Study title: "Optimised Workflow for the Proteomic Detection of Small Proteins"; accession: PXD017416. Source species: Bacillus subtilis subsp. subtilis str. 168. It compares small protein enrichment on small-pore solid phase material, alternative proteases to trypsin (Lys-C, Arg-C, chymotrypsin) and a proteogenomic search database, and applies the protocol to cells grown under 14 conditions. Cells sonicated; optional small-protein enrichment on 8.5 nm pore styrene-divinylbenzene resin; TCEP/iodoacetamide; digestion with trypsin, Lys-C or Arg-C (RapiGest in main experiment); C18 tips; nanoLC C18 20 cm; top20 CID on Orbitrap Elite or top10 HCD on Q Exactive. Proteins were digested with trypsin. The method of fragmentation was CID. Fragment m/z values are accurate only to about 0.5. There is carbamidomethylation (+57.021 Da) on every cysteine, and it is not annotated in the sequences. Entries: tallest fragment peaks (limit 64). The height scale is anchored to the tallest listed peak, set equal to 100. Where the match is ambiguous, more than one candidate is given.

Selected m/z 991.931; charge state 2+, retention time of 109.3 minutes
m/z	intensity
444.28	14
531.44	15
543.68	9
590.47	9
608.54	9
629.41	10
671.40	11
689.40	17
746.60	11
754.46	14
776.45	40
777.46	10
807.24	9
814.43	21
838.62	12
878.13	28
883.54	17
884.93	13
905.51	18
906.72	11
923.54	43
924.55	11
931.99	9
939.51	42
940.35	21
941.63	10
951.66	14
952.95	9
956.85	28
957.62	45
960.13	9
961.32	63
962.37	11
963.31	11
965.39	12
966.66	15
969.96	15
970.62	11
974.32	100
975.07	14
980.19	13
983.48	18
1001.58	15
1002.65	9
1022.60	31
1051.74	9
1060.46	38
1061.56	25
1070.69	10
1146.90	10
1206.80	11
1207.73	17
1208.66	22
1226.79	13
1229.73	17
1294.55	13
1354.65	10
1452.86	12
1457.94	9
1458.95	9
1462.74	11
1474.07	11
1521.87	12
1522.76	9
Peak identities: [(444.28, "y4"), (531.44, "y5"), (689.40, "y7"), (776.45, "y8"), (923.54, "y9"), (1022.60, "y10"), (1226.79, "y12"), (1354.65, "y13"), (807.24, "y15++"), (629.41, "b5"), (814.43, "b7"), (961.32, "b8"), (1060.46, "b9"), (1207.73, "b10"), (1294.55, "b11"), (1452.86, "b13"), (671.40, "y7-H2O"), (905.51, "y9-H2O"), (1208.66, "y12-H2O"), (777.46, "y8 isotope"), (924.55, "y9 isotope"), (962.37, "b8 isotope"), (1061.56, "b9 isotope")]
Peptide matches:
  [-17.0265]-QQMEEQGFVFSGTSPDGR: almost certain
Protein: CTP synthase (pyrG, P13242); Location: 471-488; Species: Bacillus subtilis; Observed mass: 1981.847 Da; Residues the ladder does not order: Q1-M3, G12-T13, P15-R18